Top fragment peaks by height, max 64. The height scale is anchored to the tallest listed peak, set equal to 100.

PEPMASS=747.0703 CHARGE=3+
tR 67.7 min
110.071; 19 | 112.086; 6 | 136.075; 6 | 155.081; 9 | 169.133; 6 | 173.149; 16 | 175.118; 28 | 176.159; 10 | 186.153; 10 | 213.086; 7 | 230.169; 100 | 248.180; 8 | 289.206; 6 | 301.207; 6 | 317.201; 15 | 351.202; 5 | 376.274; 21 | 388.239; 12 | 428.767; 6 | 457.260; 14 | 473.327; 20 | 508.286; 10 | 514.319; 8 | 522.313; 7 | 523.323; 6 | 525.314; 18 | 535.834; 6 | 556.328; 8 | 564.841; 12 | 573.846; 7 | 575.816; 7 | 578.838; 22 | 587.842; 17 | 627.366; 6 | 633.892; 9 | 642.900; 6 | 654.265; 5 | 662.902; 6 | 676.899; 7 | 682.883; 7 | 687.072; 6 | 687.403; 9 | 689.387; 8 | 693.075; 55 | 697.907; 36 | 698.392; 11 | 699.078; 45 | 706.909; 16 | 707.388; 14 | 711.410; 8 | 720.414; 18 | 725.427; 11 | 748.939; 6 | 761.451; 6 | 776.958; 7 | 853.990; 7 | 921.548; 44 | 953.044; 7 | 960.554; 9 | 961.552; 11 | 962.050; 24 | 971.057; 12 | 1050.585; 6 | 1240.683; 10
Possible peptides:
- (+229.16)-SAS(+79.97)VNK(+229.16)EPVSLPGIM(+15.99)R: near certain
PTMs: a TMT 6/10/11-plex tag on the N-terminus, phosphorylation on S3, a TMT 6/10/11-plex tag on K6 and oxidation on M15; Molecular formula: C88[13C]8H166N23[15N]2O31PS; Calculated mass: 2238.1849 Da; Precursor mass error: +1.9 ppm; Explained intensity: 38%; Protein match: LIM domain only protein 7 (LMO7, Q8WWI1); Location: 1491-1506; Stretches of unproven order: S3-M15
What each peak is: [(175.118, "y1"), (317.201, "b1"), (388.239, "b2"), (525.314, "y5-CH4SO"), (725.427, "y7-CH4SO"), (921.548, "y9-CH4SO"), (457.260, "b3-H3PO4"), (556.328, "b4-H3PO4"), (514.319, "b6-H3PO4++"), (578.838, "b7-H3PO4++"), (627.366, "b8-H3PO4++"), (676.899, "b9-H3PO4++"), (720.414, "b10-H3PO4++"), (776.958, "b11-H3PO4++"), (853.990, "b13-H3PO4++"), (289.206, "a1"), (112.086, "immonium R-NH3"), (230.169, "intact tag")]

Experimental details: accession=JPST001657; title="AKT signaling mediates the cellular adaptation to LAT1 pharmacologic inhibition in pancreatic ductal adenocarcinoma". The sample was obtained from Homo sapiens. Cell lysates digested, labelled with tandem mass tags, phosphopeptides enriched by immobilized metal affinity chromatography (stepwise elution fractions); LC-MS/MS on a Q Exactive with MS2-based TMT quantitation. Peptides were produced with trypsin as the protease. What were the spectra measured on? Q Exactive.